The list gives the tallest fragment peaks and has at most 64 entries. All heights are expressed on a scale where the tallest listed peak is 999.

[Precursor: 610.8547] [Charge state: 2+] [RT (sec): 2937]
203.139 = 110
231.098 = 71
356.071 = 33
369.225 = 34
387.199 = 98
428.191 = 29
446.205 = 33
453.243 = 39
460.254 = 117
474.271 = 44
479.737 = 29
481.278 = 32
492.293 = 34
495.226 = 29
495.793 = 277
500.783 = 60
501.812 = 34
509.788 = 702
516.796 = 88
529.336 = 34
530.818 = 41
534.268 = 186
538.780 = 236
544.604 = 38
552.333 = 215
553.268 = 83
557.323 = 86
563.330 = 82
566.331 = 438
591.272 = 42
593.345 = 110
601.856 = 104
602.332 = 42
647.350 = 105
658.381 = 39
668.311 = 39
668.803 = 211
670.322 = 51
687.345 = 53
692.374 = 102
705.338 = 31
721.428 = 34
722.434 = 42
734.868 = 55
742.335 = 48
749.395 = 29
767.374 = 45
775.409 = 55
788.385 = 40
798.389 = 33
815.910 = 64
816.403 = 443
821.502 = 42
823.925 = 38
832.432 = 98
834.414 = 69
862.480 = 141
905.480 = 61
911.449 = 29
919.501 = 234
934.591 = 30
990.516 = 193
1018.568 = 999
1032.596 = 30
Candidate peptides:
  VAHALAEGLGVIA: 0.99
Mods: none
Calculated mass: 1219.6925 Da
Precursor error: +1.9 ppm
Intensity explained: 46%
Cleavages seen: 8 of 12
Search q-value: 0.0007
From protein: Triosephosphate isomerase (TPI1, P60174)
Termini: one end was not made by the enzyme
Order not shown by the fragments: V1-L5
Ions assigned: b11 1018.568, b11^2 509.788, b12^2 566.331, b10 919.501, b9 862.480, b10^2 460.254, y2 203.139, b7 692.374, y11-H2O^2 516.796, b12-H2O^2 557.323, b6 563.330, b11-H2O^2 500.783, y7 658.381, y6 529.336, b5 492.293, b8 749.395

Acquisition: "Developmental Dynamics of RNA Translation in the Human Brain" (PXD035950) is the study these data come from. Derived from Homo sapiens. Conditions of this sample: material: cerebral cortex; time: adult. Digestion of the proteins employed trypsin. Instrument = LTQ Orbitrap Velos; fragmentation = CID.